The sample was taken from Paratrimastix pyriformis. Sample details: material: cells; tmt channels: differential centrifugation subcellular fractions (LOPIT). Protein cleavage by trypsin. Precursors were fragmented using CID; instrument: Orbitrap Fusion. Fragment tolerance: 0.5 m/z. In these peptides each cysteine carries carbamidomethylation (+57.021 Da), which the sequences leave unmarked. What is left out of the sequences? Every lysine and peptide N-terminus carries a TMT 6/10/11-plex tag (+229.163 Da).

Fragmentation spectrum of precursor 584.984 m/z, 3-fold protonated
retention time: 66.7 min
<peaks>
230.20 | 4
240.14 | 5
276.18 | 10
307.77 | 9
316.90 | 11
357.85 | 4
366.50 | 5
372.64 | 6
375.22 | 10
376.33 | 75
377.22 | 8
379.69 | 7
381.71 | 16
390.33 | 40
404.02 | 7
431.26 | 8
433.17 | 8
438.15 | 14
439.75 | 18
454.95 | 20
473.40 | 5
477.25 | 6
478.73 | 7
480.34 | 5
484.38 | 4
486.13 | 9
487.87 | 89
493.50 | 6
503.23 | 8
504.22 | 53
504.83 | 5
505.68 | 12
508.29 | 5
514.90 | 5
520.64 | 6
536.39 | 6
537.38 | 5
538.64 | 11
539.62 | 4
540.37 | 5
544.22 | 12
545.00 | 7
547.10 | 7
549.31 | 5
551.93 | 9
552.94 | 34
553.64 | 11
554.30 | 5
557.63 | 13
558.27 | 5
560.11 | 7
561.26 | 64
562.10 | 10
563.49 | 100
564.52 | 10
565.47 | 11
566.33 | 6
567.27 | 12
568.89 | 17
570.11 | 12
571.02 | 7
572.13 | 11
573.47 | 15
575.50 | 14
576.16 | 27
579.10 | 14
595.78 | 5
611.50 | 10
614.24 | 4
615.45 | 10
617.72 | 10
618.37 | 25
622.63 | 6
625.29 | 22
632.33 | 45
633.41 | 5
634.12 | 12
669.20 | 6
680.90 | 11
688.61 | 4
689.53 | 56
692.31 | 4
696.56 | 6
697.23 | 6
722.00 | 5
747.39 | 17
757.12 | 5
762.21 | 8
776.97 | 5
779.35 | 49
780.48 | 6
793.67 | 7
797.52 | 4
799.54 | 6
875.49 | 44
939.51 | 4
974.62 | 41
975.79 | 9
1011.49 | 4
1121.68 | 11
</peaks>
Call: AM[Oxidation]GIEQVM[Oxidation]QQK
Probability correct: 0.99
Close rivals: none
Mods: oxidation on M2 and oxidation on M8
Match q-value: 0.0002
Source protein: Eukaryotic translation initiation factor 5A (PAPYR_5314, A0ABQ8UHU4)
Precursor neutral mass: 1751.930 Da
Marked peaks:
- 487.87: b7 2+
- 376.33: y1
- 561.26: b8 2+
- 689.53: b10 2+
- 504.22: y2
- 779.35: y4
- 632.33: y3
- 875.49: b6
- 974.62: b7
- 390.33: y4 2+
- 618.37: b4
- 625.29: b9 2+ or y8 2+
- 439.75: y5 2+
- 747.39: b5
- 438.15: b6 2+
- 579.10: precursor-H2O 3+
- 316.90: y3 2+
- 1121.68: b8
- 615.45: y3-NH3
- 975.79: b7 isotope
- 377.22: y1 isotope
- 477.25: a3
- 780.48: y4 isotope
- 633.41: y3 isotope